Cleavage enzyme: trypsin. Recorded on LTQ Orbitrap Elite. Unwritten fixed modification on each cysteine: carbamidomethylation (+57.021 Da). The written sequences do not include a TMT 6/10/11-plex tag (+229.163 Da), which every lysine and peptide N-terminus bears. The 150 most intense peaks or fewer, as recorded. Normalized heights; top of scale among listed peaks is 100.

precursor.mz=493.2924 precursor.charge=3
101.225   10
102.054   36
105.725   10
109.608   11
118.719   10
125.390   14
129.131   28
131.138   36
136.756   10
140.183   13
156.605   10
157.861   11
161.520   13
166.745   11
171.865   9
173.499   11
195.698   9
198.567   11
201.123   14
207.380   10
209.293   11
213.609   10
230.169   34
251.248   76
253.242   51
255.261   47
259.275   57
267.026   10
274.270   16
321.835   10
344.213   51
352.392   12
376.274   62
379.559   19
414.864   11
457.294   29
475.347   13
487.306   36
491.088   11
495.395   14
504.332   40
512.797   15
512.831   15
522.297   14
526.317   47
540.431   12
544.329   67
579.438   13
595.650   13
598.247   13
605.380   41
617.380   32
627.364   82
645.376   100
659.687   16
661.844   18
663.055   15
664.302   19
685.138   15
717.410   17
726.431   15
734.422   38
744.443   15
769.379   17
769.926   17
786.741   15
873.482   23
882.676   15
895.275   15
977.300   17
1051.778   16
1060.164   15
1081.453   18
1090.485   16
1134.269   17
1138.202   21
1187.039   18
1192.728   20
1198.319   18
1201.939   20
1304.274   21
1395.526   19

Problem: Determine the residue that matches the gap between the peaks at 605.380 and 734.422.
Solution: Difference 129.042, in line with glutamate (E) (residue mass 129.043).

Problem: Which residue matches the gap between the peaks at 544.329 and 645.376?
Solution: Gap 101.047: threonine (T), residue mass 101.048.

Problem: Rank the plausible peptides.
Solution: NLSTVETQK
Confidence: very high, 99%

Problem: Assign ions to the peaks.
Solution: 102.054 -> immonium E, 129.131 -> reporter, 131.138 -> reporter, 230.169 -> tag ion, 344.213 -> b1, 376.274 -> y1, 457.294 -> b2, 487.306 -> y2-NH3, 504.332 -> y2, 526.317 -> b3-H2O, 544.329 -> b3, 605.380 -> y3, 617.380 -> a4, 627.364 -> b4-H2O, 645.376 -> b4, 726.431 -> b5-H2O, 734.422 -> y4, 744.443 -> b5, 873.482 -> b6

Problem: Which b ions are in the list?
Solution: b1, b2, b3, b4, b5 and b6.

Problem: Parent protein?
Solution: Rootletin (MGAL_10B000947, A0A8B6DRF6), residues 182 to 190.